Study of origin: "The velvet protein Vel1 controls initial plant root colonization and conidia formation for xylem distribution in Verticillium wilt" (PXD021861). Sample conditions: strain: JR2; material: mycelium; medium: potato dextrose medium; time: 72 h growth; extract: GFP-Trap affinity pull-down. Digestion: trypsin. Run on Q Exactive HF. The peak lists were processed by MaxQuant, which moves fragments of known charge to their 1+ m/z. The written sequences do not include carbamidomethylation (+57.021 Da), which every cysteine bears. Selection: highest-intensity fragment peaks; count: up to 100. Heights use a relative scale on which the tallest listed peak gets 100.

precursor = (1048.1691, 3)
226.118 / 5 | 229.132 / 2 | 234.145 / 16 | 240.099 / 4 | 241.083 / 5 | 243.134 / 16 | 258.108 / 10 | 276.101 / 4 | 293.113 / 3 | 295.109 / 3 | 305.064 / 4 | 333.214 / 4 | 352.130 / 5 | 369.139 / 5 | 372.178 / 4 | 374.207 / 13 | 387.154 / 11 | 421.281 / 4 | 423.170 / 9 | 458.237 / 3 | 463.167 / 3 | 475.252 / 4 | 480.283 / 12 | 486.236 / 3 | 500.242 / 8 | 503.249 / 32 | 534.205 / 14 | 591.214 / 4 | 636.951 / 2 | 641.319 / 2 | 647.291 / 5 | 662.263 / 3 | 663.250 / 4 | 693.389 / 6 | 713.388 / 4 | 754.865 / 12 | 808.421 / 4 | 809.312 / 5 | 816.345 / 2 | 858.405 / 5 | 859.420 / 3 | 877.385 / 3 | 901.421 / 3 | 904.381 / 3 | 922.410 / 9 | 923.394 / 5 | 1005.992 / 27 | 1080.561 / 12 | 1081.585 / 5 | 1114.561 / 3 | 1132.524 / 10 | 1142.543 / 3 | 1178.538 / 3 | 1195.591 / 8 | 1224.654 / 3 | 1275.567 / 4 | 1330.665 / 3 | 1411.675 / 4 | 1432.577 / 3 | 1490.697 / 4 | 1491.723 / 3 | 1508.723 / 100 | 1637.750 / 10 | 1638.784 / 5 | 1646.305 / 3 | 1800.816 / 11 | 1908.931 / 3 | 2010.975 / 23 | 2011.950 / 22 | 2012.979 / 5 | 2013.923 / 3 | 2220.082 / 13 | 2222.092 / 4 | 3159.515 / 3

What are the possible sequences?
IEEQFM(+15.99)GAPIPIYEPTDDGSKDNVFVSK
Est. probability: 0.99

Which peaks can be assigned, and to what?
  226.118 internal-GAP
  234.145 y2
  240.099 internal-EQ-H2O
  243.134 b2
  258.108 internal-EQ
  276.101 internal-M(+15.99)GA
  293.113 internal-YE
  295.109 internal-FM(+15.99)
  333.214 y3
  369.139 internal-EEQ-H2O
  372.178 b3
  374.207 internal-PIY
  387.154 internal-EEQ
  421.281 internal-PIPI
  423.170 internal-QFM(+15.99)
  480.283 y4
  500.242 b4
  503.249 internal-PIYE
  647.291 b5
  693.389 y6
  713.388 internal-PIPIYE
  754.865 y14++
  808.421 y7
  858.405 b8-CH4SO
  904.381 b8-H2O
  922.410 b8
  1005.992 y18++
  1080.561 y10
  1132.524 b10
  1195.591 y11
  1411.675 y13
  1490.697 y14-H2O
  1491.723 y14-NH3
  1508.723 y14
  1637.750 y15
  1800.816 y16
  2010.975 y18